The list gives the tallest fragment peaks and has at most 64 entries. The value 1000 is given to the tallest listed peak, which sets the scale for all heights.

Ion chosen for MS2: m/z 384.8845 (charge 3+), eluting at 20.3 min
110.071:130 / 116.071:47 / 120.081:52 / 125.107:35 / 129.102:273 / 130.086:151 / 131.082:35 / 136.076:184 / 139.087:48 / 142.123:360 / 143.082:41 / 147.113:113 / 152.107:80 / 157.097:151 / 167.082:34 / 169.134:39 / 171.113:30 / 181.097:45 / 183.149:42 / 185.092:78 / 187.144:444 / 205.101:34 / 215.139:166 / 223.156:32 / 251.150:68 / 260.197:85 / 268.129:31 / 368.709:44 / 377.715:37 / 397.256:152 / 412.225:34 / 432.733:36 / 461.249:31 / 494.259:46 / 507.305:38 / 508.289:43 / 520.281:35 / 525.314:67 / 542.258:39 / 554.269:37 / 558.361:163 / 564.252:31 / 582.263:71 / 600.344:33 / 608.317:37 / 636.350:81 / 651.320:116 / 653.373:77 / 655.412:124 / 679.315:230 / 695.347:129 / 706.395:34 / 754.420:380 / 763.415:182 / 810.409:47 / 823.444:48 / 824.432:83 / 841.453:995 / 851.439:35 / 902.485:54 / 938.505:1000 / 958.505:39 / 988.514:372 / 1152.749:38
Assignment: ITPSTQQHLK
Est. probability: 99%
Modifications: none | Molecular formula: C50H85N15O16 | Calculated monoisotopic mass: 1151.6299 Da | Precursor error: +1.6 ppm | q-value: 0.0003 | Protein match: Bax inhibitor 1 (TMBIM6, P55061) | Taxon: Homo sapiens | Residues the ladder does not order: none
Assignments: 110.071 -> immonium H; 129.102 -> y1-H2O+; 130.086 -> y1-NH3+; 147.113 -> y1+; 157.097 -> internal PS-CO; 167.082 -> internal PS-H2O; 185.092 -> internal PS; 187.144 -> a2+; 215.139 -> b2+; 223.156 -> internal HL-CO; 251.150 -> internal HL; 260.197 -> y2+; 368.709 -> y6-H2O++; 377.715 -> y6++; 397.256 -> y3+; 412.225 -> y7-H2O++; 507.305 -> y4-H2O+; 508.289 -> y4-NH3+; 520.281 -> y9++; 525.314 -> y4+; 542.258 -> internal PSTQQ; 636.350 -> y5-NH3+; 653.373 -> y5+; 679.315 -> internal PSTQQH; 754.420 -> y6+; 823.444 -> y7-H2O+; 824.432 -> y7-NH3+; 841.453 -> y7+; 938.505 -> y8+; 988.514 -> b9-H2O+

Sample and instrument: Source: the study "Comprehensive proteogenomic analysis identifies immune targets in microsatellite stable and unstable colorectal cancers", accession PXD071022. The sample was sourced from Homo sapiens. The sample: material: primary tumor tissue (colon); clinical group: colorectal adenocarcinoma; extract: HLA class I peptides (W6/32 immunoprecipitation). Note that the peptides were measured with no protease digestion. The experiment used Orbitrap Ascend as its mass spectrometer.